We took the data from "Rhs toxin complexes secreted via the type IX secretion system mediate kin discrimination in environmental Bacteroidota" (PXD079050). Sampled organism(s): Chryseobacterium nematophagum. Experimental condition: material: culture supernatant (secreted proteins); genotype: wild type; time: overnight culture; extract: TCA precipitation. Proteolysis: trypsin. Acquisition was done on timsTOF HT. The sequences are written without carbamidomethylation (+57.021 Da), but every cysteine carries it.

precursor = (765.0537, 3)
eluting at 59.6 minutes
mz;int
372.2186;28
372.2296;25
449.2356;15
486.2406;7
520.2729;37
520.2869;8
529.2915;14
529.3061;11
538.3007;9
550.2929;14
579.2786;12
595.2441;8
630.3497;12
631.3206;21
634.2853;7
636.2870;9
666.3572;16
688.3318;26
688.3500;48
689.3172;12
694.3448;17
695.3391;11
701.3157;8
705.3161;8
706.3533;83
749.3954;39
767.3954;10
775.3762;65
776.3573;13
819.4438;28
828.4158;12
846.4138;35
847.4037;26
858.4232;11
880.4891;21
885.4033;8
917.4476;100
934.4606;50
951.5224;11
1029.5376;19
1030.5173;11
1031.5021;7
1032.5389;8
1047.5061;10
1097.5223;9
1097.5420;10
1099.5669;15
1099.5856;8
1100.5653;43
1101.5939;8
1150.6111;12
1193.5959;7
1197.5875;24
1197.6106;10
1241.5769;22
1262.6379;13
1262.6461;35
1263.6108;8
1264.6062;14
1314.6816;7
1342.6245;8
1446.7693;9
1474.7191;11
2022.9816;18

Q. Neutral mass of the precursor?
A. 2292.139 Da, from (m/z − 1.00728) × 3.

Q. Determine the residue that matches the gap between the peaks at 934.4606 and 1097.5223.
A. That is a gap of 163.0617, so it matches tyrosine (Y) (residue mass 163.0633).

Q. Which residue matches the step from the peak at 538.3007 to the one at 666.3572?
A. For a gap of 128.0565, the match is glutamine (Q), with residue mass 128.0586.

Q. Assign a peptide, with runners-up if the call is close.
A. GPNGVLQTLATGSYDIWANTSK (confidence 99%)

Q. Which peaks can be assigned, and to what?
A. y8-NH3 at 917.4476; y6 at 706.3533; y8 at 934.4606; y6-H2O at 688.3500; b8-H2O at 749.3954; y5 at 520.2729; y7 at 819.4438; y11 at 1241.5769; b9 at 880.4891; b7 at 666.3572; y4 at 449.2356; y6-NH3 at 689.3172; b10 at 951.5224; b15 at 1474.7191; b8 at 767.3954; b6 at 538.3007; y9 at 1097.5223; b6-H2O at 520.2869; y12 at 1342.6245

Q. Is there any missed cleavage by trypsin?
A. No, none.

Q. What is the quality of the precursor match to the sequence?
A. m/z calculated: 765.0535. Resulting error: +0.3 ppm.